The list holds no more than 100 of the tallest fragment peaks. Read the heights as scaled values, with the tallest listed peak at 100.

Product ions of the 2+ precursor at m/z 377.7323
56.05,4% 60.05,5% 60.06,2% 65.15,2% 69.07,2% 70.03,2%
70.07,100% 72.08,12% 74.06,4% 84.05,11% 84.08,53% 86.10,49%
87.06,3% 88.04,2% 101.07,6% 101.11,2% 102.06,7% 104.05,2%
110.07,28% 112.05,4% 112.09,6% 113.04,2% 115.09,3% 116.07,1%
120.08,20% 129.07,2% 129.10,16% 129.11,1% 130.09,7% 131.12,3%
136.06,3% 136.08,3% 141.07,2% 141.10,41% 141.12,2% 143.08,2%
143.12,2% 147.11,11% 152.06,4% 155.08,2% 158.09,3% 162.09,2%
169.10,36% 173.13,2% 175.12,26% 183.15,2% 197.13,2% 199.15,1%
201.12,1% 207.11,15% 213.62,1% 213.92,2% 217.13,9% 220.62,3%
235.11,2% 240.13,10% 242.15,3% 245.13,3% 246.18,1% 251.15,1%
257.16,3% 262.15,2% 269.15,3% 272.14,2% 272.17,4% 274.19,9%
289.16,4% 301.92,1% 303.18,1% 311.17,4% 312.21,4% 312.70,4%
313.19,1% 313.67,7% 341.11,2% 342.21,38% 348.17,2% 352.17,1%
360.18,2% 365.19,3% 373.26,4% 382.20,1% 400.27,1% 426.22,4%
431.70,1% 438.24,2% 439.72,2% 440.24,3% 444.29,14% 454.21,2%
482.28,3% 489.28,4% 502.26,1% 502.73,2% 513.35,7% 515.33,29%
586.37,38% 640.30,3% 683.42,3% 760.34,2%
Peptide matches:
  APAAAVVR (firm)
Precursor mass error: +0.4 ppm | Explained intensity: 50%
Fragment matches: imm(P) = 70.07, imm(V) = 72.08, imm(R-NH3) = 112.09, int AA-CO = 115.09, imm(R) = 129.11, a2 = 141.10, int AA = 143.08, y1-NH3 = 158.09, b2 = 169.10, y1 = 175.12, int VV = 199.15, b3 = 240.13, int AAV = 242.15, y2-NH3 = 257.16, y2 = 274.19, b4 = 311.17, y7++ = 342.21, y3 = 373.26, y4 = 444.29, y5 = 515.33, y6 = 586.37, y7 = 683.42

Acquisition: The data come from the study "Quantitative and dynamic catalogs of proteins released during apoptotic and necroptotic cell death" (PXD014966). The sample under study is from Homo sapiens. The sample: treatment: vehicle (DMSO); time: 7 h; method: label-free. The sample was digested using trypsin. Frag. method: HCD.